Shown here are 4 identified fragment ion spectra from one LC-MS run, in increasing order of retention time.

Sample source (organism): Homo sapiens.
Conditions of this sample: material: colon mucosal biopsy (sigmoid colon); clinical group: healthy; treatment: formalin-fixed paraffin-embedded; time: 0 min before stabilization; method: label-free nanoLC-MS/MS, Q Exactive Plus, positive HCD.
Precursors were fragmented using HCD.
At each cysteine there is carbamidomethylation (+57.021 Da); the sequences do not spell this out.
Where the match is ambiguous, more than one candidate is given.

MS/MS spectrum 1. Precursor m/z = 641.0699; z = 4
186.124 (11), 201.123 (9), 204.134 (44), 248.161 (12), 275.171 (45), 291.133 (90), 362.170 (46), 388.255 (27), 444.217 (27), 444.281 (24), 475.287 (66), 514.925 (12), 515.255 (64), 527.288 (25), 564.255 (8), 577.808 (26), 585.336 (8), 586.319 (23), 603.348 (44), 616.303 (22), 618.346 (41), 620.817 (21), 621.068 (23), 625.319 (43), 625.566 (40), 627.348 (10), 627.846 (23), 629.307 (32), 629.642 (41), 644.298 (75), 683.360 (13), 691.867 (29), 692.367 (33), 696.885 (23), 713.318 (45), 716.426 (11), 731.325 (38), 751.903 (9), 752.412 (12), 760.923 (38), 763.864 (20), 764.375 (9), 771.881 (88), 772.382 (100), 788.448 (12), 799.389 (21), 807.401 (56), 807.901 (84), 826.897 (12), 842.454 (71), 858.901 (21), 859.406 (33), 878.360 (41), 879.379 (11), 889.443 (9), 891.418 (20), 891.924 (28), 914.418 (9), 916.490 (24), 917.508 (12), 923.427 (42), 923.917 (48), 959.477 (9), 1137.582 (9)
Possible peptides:
#1 YEKHKVYACEVTHQGLSSPVTK (90%)
Elemental formula: C113H177N31O35S; Bond coverage: 10 of 21
Fragment annotation: 248.161: y2+, 444.281: y4+, 514.925: y14+++, 527.288: y10++, 577.808: y11++, 618.346: y6+, 627.348: y12++, 683.360: y13-NH3++, 691.867: y13++, 692.367: y13++ isotope, 771.881: y14++, 772.382: y14++ isotope, 788.448: y8+, 807.401: y15++, 807.901: y15++ isotope, 1137.582: y11-NH3+

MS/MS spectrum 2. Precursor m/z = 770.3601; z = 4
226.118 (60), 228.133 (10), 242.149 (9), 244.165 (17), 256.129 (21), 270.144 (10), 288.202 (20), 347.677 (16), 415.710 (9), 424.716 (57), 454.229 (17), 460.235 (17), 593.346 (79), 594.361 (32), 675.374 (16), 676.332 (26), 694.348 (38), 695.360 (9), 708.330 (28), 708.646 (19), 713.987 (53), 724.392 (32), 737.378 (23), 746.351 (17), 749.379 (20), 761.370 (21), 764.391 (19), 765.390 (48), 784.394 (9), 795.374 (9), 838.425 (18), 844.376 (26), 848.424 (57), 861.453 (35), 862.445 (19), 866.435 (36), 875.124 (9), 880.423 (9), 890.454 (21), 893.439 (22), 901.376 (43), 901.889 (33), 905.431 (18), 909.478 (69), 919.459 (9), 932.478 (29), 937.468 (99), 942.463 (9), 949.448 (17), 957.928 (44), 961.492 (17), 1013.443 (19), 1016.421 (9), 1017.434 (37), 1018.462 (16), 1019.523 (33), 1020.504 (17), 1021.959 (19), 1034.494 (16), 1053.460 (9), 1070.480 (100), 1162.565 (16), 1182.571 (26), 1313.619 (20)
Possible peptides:
#1 (+42.01)-DRAPLTATAPQLDDEEMYSAHMPAHLR (90%)
Elemental formula: C131H204N38O44S2; Bond coverage: 12 of 26; Organism: Homo sapiens
Fragment annotation: 270.144: int. TAP, 288.202: y2+, 454.229: int. PQLD, 593.346: y5+, 713.987: y18+++, 724.392: y6+, 861.453: y7+, 901.376: y15++, 932.478: y8+, 957.928: y16++, 1013.443: y17-NH3++, 1019.523: y9+, 1021.959: y17++, 1070.480: y18++, 1182.571: y10+, 1313.619: y11+

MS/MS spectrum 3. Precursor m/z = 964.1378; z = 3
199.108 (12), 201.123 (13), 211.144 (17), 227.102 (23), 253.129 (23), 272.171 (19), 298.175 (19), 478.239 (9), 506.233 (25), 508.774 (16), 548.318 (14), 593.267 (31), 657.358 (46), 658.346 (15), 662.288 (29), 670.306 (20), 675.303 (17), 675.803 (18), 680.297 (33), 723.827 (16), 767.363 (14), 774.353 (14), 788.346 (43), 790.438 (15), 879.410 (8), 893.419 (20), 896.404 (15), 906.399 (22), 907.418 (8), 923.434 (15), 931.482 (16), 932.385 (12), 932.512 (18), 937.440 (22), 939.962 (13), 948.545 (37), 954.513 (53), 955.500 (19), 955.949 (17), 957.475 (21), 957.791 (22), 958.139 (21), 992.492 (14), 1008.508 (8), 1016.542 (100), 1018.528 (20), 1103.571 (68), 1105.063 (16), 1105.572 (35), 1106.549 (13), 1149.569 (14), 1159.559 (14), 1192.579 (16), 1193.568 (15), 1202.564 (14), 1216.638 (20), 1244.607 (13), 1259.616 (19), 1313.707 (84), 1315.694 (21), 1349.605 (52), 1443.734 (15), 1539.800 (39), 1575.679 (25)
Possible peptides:
#1 (+42.01)-LQSHSSPEGKEEPEPLSPELEYIPR (90%)
Elemental formula: C127H196N32O45; Bond coverage: 8 of 24; Organism: Homo sapiens
Fragment annotation: 272.171: y2+, 298.175: int. PLS, 508.774: y8++, 548.318: y4+, 657.358: y11++, 670.306: int. PEGKEE, 790.438: y6+, 958.139: precursor-H2O+++, 1016.542: y8+, 1103.571: y9+, 1105.063: y19++, 1105.572: y19++ isotope, 1313.707: y11+, 1539.800: y13+

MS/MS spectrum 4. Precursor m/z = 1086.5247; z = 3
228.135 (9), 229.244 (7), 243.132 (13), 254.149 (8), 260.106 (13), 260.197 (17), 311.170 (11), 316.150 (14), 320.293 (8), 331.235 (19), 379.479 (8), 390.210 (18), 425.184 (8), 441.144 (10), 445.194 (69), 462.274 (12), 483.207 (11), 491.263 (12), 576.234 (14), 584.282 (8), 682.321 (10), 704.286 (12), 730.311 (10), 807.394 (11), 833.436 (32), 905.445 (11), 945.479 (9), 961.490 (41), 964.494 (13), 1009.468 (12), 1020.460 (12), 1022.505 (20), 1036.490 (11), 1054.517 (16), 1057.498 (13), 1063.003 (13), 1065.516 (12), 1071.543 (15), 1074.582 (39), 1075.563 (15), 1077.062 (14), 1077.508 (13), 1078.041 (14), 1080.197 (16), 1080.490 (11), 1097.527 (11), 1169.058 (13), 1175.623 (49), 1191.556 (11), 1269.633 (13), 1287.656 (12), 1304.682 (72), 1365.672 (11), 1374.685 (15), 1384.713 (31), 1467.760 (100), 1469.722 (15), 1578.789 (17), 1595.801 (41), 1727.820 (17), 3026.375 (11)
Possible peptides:
#1 (+43.01)-VLDNLTMEKSDLEMQYETLQEELMALK (85%)
#2 anything else (15%)
Elemental formula: C139H229N33O50S3; Bond coverage: 10 of 26; Organism: Homo sapiens
Fragment annotation: 228.135: int. NL, 243.132: int. LE, 260.106: int. MQ, 260.197: y2+, 316.150: int. SDL, 331.235: y3+, 445.194: int. SDLE, 462.274: y4+, 833.436: y7+, 961.490: y8+, 1074.582: y9+, 1077.508: y18-NH3++, 1175.623: y10+, 1287.656: y11-NH3+, 1304.682: y11+, 1467.760: y12+, 1578.789: y13-NH3+, 1595.801: y13+